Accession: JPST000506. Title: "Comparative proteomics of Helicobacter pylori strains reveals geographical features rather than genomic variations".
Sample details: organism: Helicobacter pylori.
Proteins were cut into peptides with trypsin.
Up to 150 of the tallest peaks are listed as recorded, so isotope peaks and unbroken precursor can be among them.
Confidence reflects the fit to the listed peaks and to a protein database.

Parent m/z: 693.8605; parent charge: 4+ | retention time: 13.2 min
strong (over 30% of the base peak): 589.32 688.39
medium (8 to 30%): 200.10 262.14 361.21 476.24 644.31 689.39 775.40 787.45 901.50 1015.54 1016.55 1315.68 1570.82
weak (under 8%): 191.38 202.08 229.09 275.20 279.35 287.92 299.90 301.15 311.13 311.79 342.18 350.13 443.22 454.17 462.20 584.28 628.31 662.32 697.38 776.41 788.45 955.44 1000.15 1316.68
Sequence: AQFDSLIGNANNLVSNVNNVVLDVDK
Confidence: almost certain, 99%
Competing matches: nothing close
Mods: none; Theoretical neutral mass: 2771.4090 Da; Precursor error: +1.4 ppm; Matched intensity: 80%; Bonds covered: 13 of 25; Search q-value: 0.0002; From protein: MCE family protein (F7218_03135, A0A7K1P076); Location: 192-217; Observed mass: 2771.413 Da; Residues the ladder does not order: A1-Q2, F3-D4, S5-L6, G8-V14, S15-V17, D25-K26
Ion assignments: 262.14 -> y2, 361.21 -> y3, 476.24 -> y4, 589.32 -> y5, 688.39 -> y6, 787.45 -> y7, 901.50 -> y8, 1015.54 -> y9, 1315.68 -> y12, 200.10 -> b2, 462.20 -> b4, 662.32 -> b6, 775.40 -> b7, 644.31 -> b6-H2O, 202.08 -> internal SN, 229.09 -> internal NN, 301.15 -> internal VSN, 342.18 -> internal NNL, 350.13 -> internal FDS, 443.22 -> internal LDVD, 689.39 -> y6+i, 776.41 -> b7+i, 788.45 -> y7+i, 1316.68 -> y12+i